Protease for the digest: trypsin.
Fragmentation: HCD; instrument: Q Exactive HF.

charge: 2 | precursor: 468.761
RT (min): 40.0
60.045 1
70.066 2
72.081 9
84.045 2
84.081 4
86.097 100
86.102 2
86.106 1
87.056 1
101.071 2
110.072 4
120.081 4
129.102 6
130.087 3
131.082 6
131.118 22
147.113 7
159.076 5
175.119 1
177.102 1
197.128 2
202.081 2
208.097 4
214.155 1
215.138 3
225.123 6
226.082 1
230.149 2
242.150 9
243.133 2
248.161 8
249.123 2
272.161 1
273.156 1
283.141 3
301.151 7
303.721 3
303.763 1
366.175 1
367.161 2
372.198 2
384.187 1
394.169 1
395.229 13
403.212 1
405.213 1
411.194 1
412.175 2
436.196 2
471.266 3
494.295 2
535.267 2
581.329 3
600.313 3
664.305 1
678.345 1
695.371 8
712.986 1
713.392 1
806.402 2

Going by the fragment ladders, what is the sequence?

The precursor ion (m/z 468.761, charge 2+) has a neutral mass of 935.507 Da.

Beginning at water plus a proton (19.018), read the y ions from the C-terminus:
y1 147.113: +128.095 = K
y2 248.161: +101.048 = T
y3 395.229: +147.068 = F
y4 494.295: +99.066 = V
y5 581.329: +87.034 = S
y6 695.371: +114.042 = N
Interval from the last y ion to the full peptide (MH+): 241.14 = possibly L/I + Q

What the steps support is {241.14}NSVFTK; they leave the rest open.

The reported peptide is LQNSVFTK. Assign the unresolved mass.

Gap 241.14 -> LQ (241.143)
Calculated mass 935.508 Da; observed 935.507 Da.

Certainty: 99%
Annotated peaks: 60.045 immonium S, 72.081 immonium V, 84.045 immonium Q-NH3, 84.081 immonium K-NH3, 86.097 immonium L/I, 87.056 immonium N, 101.071 immonium Q, 120.081 immonium F, 129.102 y1-H2O, 130.087 y1-NH3, 147.113 y1, 202.081 int NS, 214.155 a2, 225.123 b2-NH3, 230.149 y2-H2O, 242.150 b2, 248.161 y2, 249.123 int FT, 283.141 int NSV-H2O, 301.151 int NSV, 395.229 y3, 403.212 y7-H2O++, 494.295 y4, 581.329 y5, 678.345 y6-NH3, 695.371 y6, 806.402 y7-NH3
Probably mixed in: SALEVNM(+15.99)R/2 at m/z 468.23, with 159.076 b2, 175.119 y1, 272.161 b3, 436.196 y3, 535.267 y4, 664.305 y5